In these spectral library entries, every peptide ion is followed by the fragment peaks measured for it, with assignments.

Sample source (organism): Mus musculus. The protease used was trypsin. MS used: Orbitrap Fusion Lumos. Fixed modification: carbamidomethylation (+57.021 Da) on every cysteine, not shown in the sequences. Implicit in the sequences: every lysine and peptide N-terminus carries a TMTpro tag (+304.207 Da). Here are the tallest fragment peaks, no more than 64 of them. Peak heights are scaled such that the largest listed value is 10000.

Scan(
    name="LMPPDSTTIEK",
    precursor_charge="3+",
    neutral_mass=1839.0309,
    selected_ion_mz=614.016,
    mzs=[110.071, 120.081, 136.076, 159.092, 167.081, 175.119, 185.092, 187.144, 213.087, 215.139, 230.170, 232.177, 241.082, 254.113, 288.203, 305.214, 310.139, 323.225, 323.699, 373.183, 379.161, 388.288, 390.303, 397.171, 418.298, 451.320, 462.198, 480.209, 486.266, 508.341, 517.365, 521.344, 548.336, 549.338, 550.388, 557.812, 562.351, 563.245, 580.362, 581.256, 621.425, 633.334, 690.356, 692.461, 693.446, 732.458, 733.459, 761.429, 767.424, 789.424, 794.494, 858.469, 869.469, 890.472, 918.466, 927.490, 945.501, 1019.511, 1047.509, 1129.587, 1130.544, 1191.595, 1219.595, 1227.632],
    intensities=[510, 446, 1063, 261, 314, 860, 490, 626, 385, 265, 1138, 211, 239, 252, 377, 1268, 1710, 339, 297, 291, 456, 614, 761, 409, 4387, 4148, 589, 308, 226, 2108, 354, 551, 209, 10000, 242, 350, 655, 578, 3987, 240, 637, 212, 1097, 203, 1076, 222, 324, 575, 390, 1085, 386, 1243, 214, 333, 898, 259, 312, 206, 505, 511, 370, 599, 219, 409],
    annotation=["", "", "", "", "", "", "int(PD-CO)", "int(TI-CO)", "int(PD)", "int(TI)", "", "", "", "", "", "intact tag", "int(PPD)", "", "", "", "", "", "a1", "int(PPDS)", "b1", "y1", "", "", "", "", "", "a2", "", "b2", "", "", "y2-H2O", "", "y2", "", "", "", "", "", "y3", "", "", "", "", "", "y4", "b5", "", "", "", "b6-H2O", "b6", "", "", "b8-H2O", "", "", "", ""]
)
Confidence in the match: 0.99

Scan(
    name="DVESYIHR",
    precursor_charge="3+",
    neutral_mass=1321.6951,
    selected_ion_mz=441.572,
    mzs=[110.071, 136.076, 155.093, 156.077, 156.592, 158.092, 166.061, 175.119, 183.149, 223.108, 230.170, 231.161, 251.150, 252.146, 277.141, 278.125, 295.151, 305.215, 312.178, 323.225, 348.257, 408.236, 419.239, 420.242, 425.262, 444.289, 451.320, 491.315, 519.310, 529.379, 557.373, 587.326, 588.326, 593.370, 620.358, 648.353, 658.331, 675.358, 707.390, 717.374, 734.460, 735.384, 748.489, 756.542, 786.389, 804.400, 889.579, 937.599, 984.589, 994.619, 1001.616, 1003.610, 1005.628, 1007.488, 1007.630, 1009.636, 1011.502, 1011.646, 1013.643, 1039.637, 1074.694, 1148.740, 1161.746, 1166.763],
    intensities=[2236, 3601, 333, 336, 392, 463, 276, 3618, 379, 1071, 845, 585, 585, 866, 399, 443, 1549, 1306, 2605, 275, 419, 426, 654, 10000, 2651, 1019, 828, 1298, 3491, 450, 1588, 490, 1460, 380, 544, 1974, 256, 2786, 293, 844, 468, 997, 482, 420, 573, 622, 916, 288, 304, 540, 592, 787, 427, 331, 1351, 792, 461, 2046, 1057, 715, 1115, 339, 493, 2252],
    annotation=["imm. H", "imm. Y", "", "", "y2^2+", "y1-NH3", "", "y1", "", "", "", "", "int(IH)", "", "", "", "y2-NH3", "intact tag", "y2", "", "", "y3-NH3", "", "b1", "y3", "", "", "a2", "b2", "", "", "", "y4", "", "a3", "b3", "y5-NH3", "y5", "a4", "b4-H2O", "", "b4", "", "", "y6-H2O", "y6", "", "", "", "", "", "", "", "", "", "", "", "", "", "", "", "", "", ""]
)
Confidence in the match: 0.99

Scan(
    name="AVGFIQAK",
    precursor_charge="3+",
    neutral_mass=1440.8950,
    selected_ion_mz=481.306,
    mzs=[110.071, 120.081, 136.076, 155.081, 158.092, 159.092, 175.119, 177.102, 183.076, 194.647, 226.164, 229.130, 230.170, 232.177, 233.165, 242.150, 248.194, 305.214, 321.210, 323.225, 334.241, 348.257, 362.236, 376.252, 388.288, 390.304, 418.299, 420.241, 433.273, 447.325, 450.317, 451.320, 475.320, 489.336, 508.342, 521.354, 522.357, 531.339, 532.341, 548.374, 567.310, 574.388, 575.392, 602.420, 603.423, 632.405, 633.389, 650.415, 651.415, 678.407, 679.410, 716.507, 764.499, 788.509, 789.511, 792.494, 801.522, 802.520, 803.528, 804.530, 805.533, 806.536, 832.310, 833.528],
    intensities=[445, 4250, 262, 742, 244, 229, 831, 186, 247, 233, 273, 179, 1797, 367, 176, 386, 177, 2251, 466, 343, 771, 913, 3665, 2761, 432, 210, 798, 250, 220, 404, 284, 5796, 3149, 772, 459, 199, 4565, 341, 10000, 612, 247, 265, 402, 462, 555, 1584, 1720, 1296, 5254, 345, 8599, 195, 373, 176, 235, 950, 536, 585, 619, 1277, 1348, 2529, 206, 313],
    annotation=["", "imm. F", "", "", "", "", "", "", "", "", "y1^2+", "", "", "", "", "int(IQ)", "", "intact tag", "", "", "", "a1", "", "b1", "", "", "", "", "", "a2", "", "y1", "b2", "", "", "", "y2", "", "b3", "", "", "", "", "", "", "y3-H2O", "y3-NH3", "y3", "a4", "", "b4", "", "a5", "", "", "b5", "", "", "", "", "", "", "", ""]
)
Confidence in the match: 0.99

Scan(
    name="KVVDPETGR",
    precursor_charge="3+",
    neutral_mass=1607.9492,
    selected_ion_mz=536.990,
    mzs=[110.071, 112.112, 120.081, 136.076, 141.102, 158.092, 169.097, 173.092, 175.119, 181.133, 199.108, 199.144, 209.128, 225.123, 227.103, 227.139, 230.170, 262.151, 296.160, 299.060, 305.214, 316.162, 323.225, 333.188, 360.152, 369.262, 377.178, 380.204, 388.288, 406.261, 451.320, 468.277, 485.312, 490.262, 490.295, 515.257, 542.257, 548.373, 559.283, 582.396, 591.310, 640.326, 645.425, 662.346, 759.398, 812.490, 813.494, 814.496, 846.430, 891.544, 892.552, 893.554, 895.559, 1050.679, 1222.667, 1281.683, 1288.682, 1290.674, 1292.694, 1294.694, 1296.701, 1298.709, 1300.710, 1452.827],
    intensities=[852, 397, 238, 342, 251, 607, 229, 201, 1331, 329, 214, 1298, 1168, 329, 308, 481, 1171, 4963, 310, 482, 873, 270, 522, 1218, 230, 258, 670, 253, 492, 381, 1270, 219, 514, 252, 337, 249, 461, 429, 10000, 242, 520, 401, 315, 594, 1205, 237, 264, 592, 849, 219, 281, 860, 952, 1449, 268, 442, 406, 319, 302, 757, 662, 1182, 594, 2257],
    annotation=["", "", "", "", "", "y1-NH3", "", "", "y1", "", "", "", "", "", "", "", "", "", "", "", "intact tag", "y3-NH3", "", "y3", "", "b1^2+", "", "", "", "", "", "", "", "", "", "", "y5-NH3", "", "y5", "", "", "", "", "", "", "", "", "", "", "", "", "", "", "b4", "", "", "", "", "", "", "", "", "", ""]
)
Confidence in the match: 0.99

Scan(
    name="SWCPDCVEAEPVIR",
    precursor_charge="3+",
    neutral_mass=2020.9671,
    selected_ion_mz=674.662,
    mzs=[110.071, 116.016, 120.081, 136.076, 158.092, 159.092, 169.133, 175.119, 185.092, 197.128, 201.087, 213.087, 227.103, 230.113, 230.170, 232.111, 271.176, 282.108, 288.203, 305.214, 310.212, 323.225, 335.171, 345.123, 364.252, 373.118, 374.236, 389.147, 392.246, 406.262, 409.273, 419.294, 420.297, 426.180, 445.292, 451.320, 462.319, 467.298, 484.324, 518.289, 522.357, 550.331, 560.315, 576.397, 578.326, 581.304, 585.387, 595.354, 602.413, 609.298, 613.367, 647.347, 657.372, 684.404, 710.361, 738.356, 795.436, 813.446, 912.514, 950.435, 1019.456, 1072.544, 1187.570, 1284.623],
    intensities=[1169, 584, 994, 1128, 664, 1436, 1995, 4187, 1149, 2213, 623, 3655, 634, 1389, 2010, 1534, 1962, 3086, 900, 2769, 636, 855, 735, 936, 912, 2908, 977, 667, 6768, 619, 1346, 666, 816, 666, 781, 1669, 822, 2500, 10000, 593, 586, 3291, 1180, 591, 4683, 660, 609, 1191, 3706, 1083, 1608, 1628, 2094, 5347, 4509, 8032, 1354, 8550, 2695, 1644, 1294, 2257, 945, 1304],
    annotation=["", "", "", "", "y1-NH3", "imm. W", "int(PV-CO)", "y1", "int(PD-CO)", "int(PV)", "int(EA)", "int(PD)", "int(EP)", "", "", "", "y2-NH3", "", "y2", "intact tag", "int(PVI)", "", "", "", "a1", "int(CPD)", "", "int(CVE)", "b1", "", "", "", "", "", "", "", "", "y4-NH3", "y4", "", "", "a2", "b2-H2O", "", "b2", "", "", "y5-H2O", "", "", "y5", "", "", "y6", "a3", "b3", "y7-H2O", "y7", "y8", "b5", "", "y9", "y10", "y11"]
)
Confidence in the match: 0.99